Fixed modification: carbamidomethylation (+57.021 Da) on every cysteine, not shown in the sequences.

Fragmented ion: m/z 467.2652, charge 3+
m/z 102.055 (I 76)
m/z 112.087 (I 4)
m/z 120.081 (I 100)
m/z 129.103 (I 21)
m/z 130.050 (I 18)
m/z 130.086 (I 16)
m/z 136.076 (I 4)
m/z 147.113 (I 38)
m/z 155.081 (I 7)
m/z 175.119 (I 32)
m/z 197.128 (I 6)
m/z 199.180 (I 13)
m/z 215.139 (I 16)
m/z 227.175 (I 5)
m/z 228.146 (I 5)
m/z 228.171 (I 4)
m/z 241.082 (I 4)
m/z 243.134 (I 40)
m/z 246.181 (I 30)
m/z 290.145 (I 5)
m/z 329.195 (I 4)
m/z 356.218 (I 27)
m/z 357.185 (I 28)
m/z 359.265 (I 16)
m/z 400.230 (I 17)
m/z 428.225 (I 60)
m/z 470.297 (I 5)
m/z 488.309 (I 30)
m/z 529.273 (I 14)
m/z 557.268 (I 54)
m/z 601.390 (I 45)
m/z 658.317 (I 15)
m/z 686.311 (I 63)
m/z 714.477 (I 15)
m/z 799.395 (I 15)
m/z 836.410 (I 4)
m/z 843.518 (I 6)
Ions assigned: 147.113 y1 +K, 246.181 y2 +V, 359.265 y3 +I, 488.309 y4 +E, 601.390 y5 +L, 714.477 y6 +L, 843.518 y7 +E, 228.146 b2 +RA, 357.185 b3 +E, 428.225 b4 +A, 557.268 b5 +E, 686.311 b6 +E, 799.395 b7 +L, 129.103 y1-H2O, 130.086 y1-NH3, 228.171 y2-H2O, 470.297 y4-H2O, 329.195 a3, 400.230 a4, 529.273 a5, 658.317 a6, 199.180 int LL-CO, 215.139 int EL-CO, 227.175 int LL, 243.134 int EL, 356.218 int ELL, 102.055 Imm-E, 112.087 Imm-R-NH3
Peptide call: RAEAEELLEIVK
How sure: confident
Modifications: none; Elemental formula: C61H106N16O21; Precursor mass error: +1.4 ppm; Bond coverage: 10 of 11; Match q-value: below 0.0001; Measured neutral mass: 1398.774 Da; Residues whose order the peaks leave open: R1-A2

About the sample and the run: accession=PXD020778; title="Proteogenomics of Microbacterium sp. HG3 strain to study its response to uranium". Sample: Microbacterium sp. Sample conditions: strain: HG3. Digestion: trypsin. The mass spectrometer was Q Exactive HF.